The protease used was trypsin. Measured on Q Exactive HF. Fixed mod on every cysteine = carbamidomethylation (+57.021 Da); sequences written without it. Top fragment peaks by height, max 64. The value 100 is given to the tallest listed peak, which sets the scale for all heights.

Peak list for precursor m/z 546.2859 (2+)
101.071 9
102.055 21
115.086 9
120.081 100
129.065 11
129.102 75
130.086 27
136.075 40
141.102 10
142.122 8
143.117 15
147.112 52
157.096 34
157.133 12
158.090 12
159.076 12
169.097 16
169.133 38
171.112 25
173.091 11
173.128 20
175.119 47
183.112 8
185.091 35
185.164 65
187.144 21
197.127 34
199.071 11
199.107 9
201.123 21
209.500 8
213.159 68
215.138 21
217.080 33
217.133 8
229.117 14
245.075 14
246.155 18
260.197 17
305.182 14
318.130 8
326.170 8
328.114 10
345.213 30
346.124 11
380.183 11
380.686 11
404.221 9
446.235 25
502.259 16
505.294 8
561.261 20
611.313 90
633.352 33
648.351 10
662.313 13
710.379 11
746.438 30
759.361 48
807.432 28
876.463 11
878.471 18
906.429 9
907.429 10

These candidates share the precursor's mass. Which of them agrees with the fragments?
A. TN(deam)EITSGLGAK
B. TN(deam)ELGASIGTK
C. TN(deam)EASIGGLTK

(B)
How many b and y ions match? 5 for A, 7 for B and 4 for C.

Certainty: secure
Ions assigned: y1-H2O 129.102 | y1 147.112 | b2 217.080 | y7 633.352 | y8 746.438 | y1-NH3 130.086 | imm. E 102.055 | y3 305.182 | b3 346.124 | b2-H2O 199.071 | b3-H2O 328.114 | a3 318.130 | y5 505.294